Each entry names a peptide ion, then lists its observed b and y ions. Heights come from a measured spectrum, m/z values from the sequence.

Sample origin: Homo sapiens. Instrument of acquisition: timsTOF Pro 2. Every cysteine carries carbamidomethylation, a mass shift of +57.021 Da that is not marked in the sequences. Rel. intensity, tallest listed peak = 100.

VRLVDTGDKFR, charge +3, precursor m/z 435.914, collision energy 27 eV
322.187 | 82.4 = y_2
362.193 | 58.8 = y_6^2+
369.261 | 47.3 = b_3
450.282 | 100.0 = y_3
468.329 | 64.9 = b_4
565.309 | 57.3 = y_4
566.311 | 32.1 = b_10^2+
583.356 | 96.2 = b_5
622.331 | 82.4 = y_5
684.404 | 32.1 = b_6
723.378 | 41.2 = y_6
741.425 | 30.5 = b_7
838.405 | 49.6 = y_7
856.452 | 34.4 = b_8
937.474 | 55.7 = y_8

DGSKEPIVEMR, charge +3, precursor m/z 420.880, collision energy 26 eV
260.088 | 52.9 = b_3
306.159 | 94.7 = y_2
388.183 | 42.8 = b_4
435.202 | 64.0 = y_3
501.276 | 19.6 = y_8^2+
517.225 | 85.2 = b_5
534.270 | 100.0 = y_4
614.278 | 40.2 = b_6
647.354 | 29.6 = y_5
727.362 | 26.5 = b_7
744.407 | 28.6 = y_6

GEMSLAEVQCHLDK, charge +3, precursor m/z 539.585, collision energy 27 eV
318.112 | 45.1 = b_3
375.224 | 34.7 = y_3
400.690 | 53.5 = y_6^2+
512.283 | 49.3 = y_4
514.745 | 6.2 = y_8^2+
550.264 | 53.5 = y_9^2+
606.806 | 95.1 = y_10^2+
650.322 | 68.8 = y_11^2+
672.313 | 100.0 = y_5
715.842 | 47.9 = y_12^2+
800.372 | 100.0 = y_6
899.440 | 25.0 = y_7
1028.483 | 41.7 = y_8
1099.520 | 63.2 = y_9
1299.636 | 27.8 = y_11